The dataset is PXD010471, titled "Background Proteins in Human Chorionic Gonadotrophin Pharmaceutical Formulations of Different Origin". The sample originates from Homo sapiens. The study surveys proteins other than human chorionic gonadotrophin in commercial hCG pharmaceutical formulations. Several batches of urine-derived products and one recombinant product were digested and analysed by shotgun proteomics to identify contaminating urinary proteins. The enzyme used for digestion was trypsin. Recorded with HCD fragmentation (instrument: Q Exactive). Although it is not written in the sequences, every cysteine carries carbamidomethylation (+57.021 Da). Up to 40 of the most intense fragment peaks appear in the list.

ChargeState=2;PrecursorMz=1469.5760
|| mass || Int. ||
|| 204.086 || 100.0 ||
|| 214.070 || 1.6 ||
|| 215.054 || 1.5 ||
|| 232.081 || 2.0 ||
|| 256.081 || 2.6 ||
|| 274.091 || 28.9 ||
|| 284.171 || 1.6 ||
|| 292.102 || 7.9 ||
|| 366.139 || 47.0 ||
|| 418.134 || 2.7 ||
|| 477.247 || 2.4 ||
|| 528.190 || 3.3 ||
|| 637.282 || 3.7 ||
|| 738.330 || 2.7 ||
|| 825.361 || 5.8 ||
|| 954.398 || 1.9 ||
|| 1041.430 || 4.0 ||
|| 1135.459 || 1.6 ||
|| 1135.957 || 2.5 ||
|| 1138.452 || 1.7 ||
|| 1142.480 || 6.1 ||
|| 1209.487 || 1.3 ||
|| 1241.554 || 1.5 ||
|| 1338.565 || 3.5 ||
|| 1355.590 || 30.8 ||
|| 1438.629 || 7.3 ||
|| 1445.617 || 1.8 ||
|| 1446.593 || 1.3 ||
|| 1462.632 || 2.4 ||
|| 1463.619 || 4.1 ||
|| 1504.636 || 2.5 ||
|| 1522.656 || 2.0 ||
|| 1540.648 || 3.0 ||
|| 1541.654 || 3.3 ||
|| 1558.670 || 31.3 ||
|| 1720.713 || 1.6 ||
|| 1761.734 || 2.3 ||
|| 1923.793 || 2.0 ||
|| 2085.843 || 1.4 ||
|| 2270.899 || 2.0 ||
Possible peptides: {"NVTSESTCCVAK carrying about 1582 Da of N-glycan of unsettled composition, taking the precursor as the M+1 isotope peak": "90%"}
Neutral mass: 2937.137 Da
Fragment matches: 204.09: ox HexNAc, 366.14: ox HexHexNAc, 477.25: y4, 528.19: ox Hex2HexNAc, 637.28: y5, 738.33: y6, 825.36: y7, 954.40: y8, 1041.43: y9, 1138.45: b10, 1142.48: y10, 1209.49: b11, 1241.55: y11, 1355.59: Y0, 1558.67: Y1, 1761.73: Y2, 1923.79: Y3, 2085.84: Y4